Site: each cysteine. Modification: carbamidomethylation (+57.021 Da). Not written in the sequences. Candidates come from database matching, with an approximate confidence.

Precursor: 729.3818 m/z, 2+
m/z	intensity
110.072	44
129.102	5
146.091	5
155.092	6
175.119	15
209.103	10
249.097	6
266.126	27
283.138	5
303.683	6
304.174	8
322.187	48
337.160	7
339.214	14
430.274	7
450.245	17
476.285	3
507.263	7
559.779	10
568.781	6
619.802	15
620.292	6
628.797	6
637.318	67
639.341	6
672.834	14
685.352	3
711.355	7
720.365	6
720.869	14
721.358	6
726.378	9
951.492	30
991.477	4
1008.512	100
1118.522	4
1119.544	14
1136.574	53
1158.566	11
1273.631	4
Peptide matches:
1. IAHQGPQSYSLTR	0.99
PTMs: none
Formula: C63H100N20O20
Share of listed intensity explained: 83%
Stretches of unproven order: P6-Q7, S10-T12
Fragment ions:
m/z 1008.512: y9
m/z 637.318: y11 2+
m/z 1136.574: y10
m/z 322.187: b3
m/z 110.072: imm(H)
m/z 951.492: y8
m/z 266.126: internal HQ
m/z 450.245: b4
m/z 175.119: y1
m/z 672.834: y12 2+
m/z 1119.544: y10-NH3
m/z 720.869: parent-NH3 2+
m/z 209.103: internal AH
m/z 559.779: y10-H2O 2+
m/z 726.378: y6
m/z 304.174: b3-H2O
m/z 337.160: internal AHQ
m/z 507.263: b5
m/z 720.365: parent-H2O 2+
m/z 628.797: y11-NH3 2+
m/z 639.341: y5
m/z 568.781: y10 2+
m/z 1273.631: y11
m/z 991.477: y9-NH3
m/z 476.285: y4

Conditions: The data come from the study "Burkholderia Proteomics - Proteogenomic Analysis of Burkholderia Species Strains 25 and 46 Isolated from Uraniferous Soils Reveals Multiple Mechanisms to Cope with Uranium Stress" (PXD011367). Sample from Burkholderia sp. H5.7(2011). The sample: strain: SRS-46; genome: SAMN08567954; material: cells; treatment: untreated (no uranium); dose: 0 µM uranium; time: 1 day; medium: 4 M medium with 0.04% yeast extract. Proteins were digested with trypsin. MS/MS acquired on Q Exactive.